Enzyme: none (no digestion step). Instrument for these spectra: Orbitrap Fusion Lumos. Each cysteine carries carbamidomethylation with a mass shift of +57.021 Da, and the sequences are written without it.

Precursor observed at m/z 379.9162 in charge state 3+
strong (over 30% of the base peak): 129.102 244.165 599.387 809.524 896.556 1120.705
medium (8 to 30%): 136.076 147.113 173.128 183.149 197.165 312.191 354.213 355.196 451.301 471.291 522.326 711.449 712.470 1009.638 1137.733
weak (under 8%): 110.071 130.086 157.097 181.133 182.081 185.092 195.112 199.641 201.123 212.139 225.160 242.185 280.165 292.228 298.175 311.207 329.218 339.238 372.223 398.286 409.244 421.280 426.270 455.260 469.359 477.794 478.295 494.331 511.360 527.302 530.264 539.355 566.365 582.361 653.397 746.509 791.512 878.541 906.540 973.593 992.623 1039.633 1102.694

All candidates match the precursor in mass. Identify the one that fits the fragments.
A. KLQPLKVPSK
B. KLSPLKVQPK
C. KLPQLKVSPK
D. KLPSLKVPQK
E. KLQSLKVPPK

Candidate B. b and y ions matched in the spectrum: 4 for A, 13 for B, 6 for C, 11 for D and 5 for E.

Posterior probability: 0.99
Annotation:
129.10  y1-H2O
130.09  y1-NH3
147.11  y1
157.10  int. SP-CO
173.13  int. LS-CO
185.09  int. SP
201.12  int. LS
225.16  b2-NH3
242.19  b2
244.17  y2
280.17  int. LSP-H2O
298.18  int. LSP
311.21  b3-H2O
312.19  b3-NH3
329.22  b3
339.24  int. PLK
354.21  y3-H2O
355.20  y3-NH3
372.22  y3
409.24  b4-NH3
426.27  b4
471.29  y4
511.36  a5
522.33  b5-NH3
539.36  b5
566.37  int. PLKVQ
582.36  y5-NH3
599.39  y5
712.47  y6
809.52  y7
878.54  y8-H2O
896.56  y8
1009.64  y9
1137.73  parent